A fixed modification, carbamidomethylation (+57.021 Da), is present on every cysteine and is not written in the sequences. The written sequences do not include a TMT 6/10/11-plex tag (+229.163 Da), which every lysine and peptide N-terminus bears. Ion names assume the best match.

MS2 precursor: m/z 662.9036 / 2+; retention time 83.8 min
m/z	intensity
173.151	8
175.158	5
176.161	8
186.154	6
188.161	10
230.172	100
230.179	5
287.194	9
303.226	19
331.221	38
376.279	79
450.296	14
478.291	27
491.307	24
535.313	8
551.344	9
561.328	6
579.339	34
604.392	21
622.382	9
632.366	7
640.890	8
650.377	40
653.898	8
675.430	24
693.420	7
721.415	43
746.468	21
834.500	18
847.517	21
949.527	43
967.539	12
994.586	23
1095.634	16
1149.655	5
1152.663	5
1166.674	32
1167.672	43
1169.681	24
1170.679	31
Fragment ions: 230.172 (cleaved tag) | 376.279 (y1) | 721.415 (b5) | 949.527 (b7) | 650.377 (b4) | 331.221 (b1) | 579.339 (b3) | 478.291 (b2) | 675.430 (y4) | 491.307 (y2) | 994.586 (y7) | 746.468 (y5) | 604.392 (y3) | 847.517 (y6) | 303.226 (a1) | 834.500 (b6) | 450.296 (a2) | 551.344 (a3) | 622.382 (a4) | 653.898 (p-H2O²⁺) | 693.420 (a5) | 632.366 (b4-H2O) | 561.328 (b3-H2O)
Best match: TFTAALDK
P(correct): 99%
Cleavages seen: 7 of 7; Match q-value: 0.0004; Source protein: DNA polymerase I (polA, B8FU82); Organism: Desulfitobacterium hafniense; Order taken from the database: none

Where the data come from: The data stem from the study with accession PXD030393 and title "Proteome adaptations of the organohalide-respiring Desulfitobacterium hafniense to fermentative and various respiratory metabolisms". Sample organism: Desulfitobacterium hafniense DCB-2. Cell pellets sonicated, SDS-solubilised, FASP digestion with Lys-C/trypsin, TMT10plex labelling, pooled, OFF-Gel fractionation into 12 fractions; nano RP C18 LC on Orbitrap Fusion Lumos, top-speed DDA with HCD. The sample: strain: DCB-2; material: cells; extract: OFF-Gel peptide fraction; fraction: 06. Proteolysis: trypsin. These are HCD spectra acquired on Orbitrap Fusion Lumos.